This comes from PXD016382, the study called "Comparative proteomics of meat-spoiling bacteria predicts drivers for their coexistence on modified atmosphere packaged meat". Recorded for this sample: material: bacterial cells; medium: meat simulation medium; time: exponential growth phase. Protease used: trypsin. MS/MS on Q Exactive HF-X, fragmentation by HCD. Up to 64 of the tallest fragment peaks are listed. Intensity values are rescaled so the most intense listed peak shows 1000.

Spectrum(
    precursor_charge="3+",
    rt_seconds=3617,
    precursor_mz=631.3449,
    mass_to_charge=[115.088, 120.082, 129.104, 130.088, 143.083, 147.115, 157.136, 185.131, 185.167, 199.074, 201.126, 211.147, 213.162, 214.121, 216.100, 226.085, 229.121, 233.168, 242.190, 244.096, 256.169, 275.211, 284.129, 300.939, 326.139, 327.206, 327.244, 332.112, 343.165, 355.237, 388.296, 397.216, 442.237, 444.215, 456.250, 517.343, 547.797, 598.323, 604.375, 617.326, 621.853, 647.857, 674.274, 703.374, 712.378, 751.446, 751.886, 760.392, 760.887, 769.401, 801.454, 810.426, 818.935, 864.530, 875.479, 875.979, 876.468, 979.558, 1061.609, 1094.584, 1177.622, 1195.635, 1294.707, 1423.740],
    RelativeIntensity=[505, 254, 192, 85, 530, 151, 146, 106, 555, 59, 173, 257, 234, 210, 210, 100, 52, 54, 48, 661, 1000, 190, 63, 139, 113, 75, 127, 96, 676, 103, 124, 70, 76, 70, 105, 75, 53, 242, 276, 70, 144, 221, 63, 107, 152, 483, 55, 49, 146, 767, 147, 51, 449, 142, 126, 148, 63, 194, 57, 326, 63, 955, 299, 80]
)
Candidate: AALVNEVTDDIFSEIKK
Probability correct: 0.99
Modifications: none
Calculated mass: 1890.9939 Da
Bond coverage: 15 of 16
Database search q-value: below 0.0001
Observed mass: 1891.013 Da
Assigned peaks:
  115.088 a2
  120.082 imm F
  129.104 y1-H2O
  130.088 y1-NH3
  143.083 b2
  147.115 y1
  157.136 internal AL-CO
  185.131 internal AL
  185.167 internal LV-CO
  201.126 internal VT
  213.162 internal LV
  214.121 internal VN
  216.100 internal NE-CO
  226.085 internal NE-H2O
  229.121 internal EV
  242.190 internal IK
  244.096 internal NE
  256.169 b3
  275.211 y2
  327.206 internal LVN
  327.244 a4
  332.112 internal TDD
  343.165 internal VNE
  355.237 b4
  388.296 y3
  442.237 internal VNEV
  444.215 internal NEVT
  456.250 internal LVNE
  517.343 y4
  547.797 y9++
  598.323 b6
  604.375 y5
  647.857 y11++
  703.374 y12-H2O++
  712.378 y12++
  751.446 y6
  760.392 y13-H2O++
  760.887 y13-NH3++
  769.401 y13++
  810.426 y14-NH3++
  818.935 y14++
  864.530 y7
  875.479 y15++
  875.979 y15++ iso1
  979.558 y8
  1094.584 y9
  1177.622 y10-H2O
  1195.635 y10
  1294.707 y11
  1423.740 y12